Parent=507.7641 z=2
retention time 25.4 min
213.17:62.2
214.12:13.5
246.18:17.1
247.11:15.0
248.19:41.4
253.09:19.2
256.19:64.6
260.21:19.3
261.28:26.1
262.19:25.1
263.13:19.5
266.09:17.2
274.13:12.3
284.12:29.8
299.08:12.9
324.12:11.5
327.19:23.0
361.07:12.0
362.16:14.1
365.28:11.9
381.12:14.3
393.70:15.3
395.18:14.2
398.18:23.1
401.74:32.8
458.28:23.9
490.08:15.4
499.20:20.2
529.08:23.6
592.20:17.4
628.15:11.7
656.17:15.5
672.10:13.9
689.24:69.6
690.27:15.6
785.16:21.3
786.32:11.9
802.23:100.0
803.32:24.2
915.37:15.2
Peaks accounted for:
284.12	y2
398.18	y3
529.08	y4
689.24	y5
802.23	y6
401.74	y6++
915.37	y7
213.17	b2
266.09	y2-H2O
381.12	y3-NH3
458.28	y7++ or a4
690.27	y5 13C
803.32	y6 13C
First choice: VLLC(+57.02)MNHK
Estimated confidence: near certain
Mods: carbamidomethylation on C4
Precursor error: -1.4 ppm
Intensity explained: 47%
Bond coverage: 6 of 7
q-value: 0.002
Observed mass: 1013.514 Da

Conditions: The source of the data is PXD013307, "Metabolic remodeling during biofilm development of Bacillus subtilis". This one is from Bacillus subtilis subsp. subtilis NCIB 3610 = ATCC 6051 = DSM 10. Sample conditions: strain: NCIB 3610; material: pellicle biofilm cells; time: 28 h. Protease: trypsin. Fragmented using HCD. The fragment scans are low resolution (about ±0.5 m/z).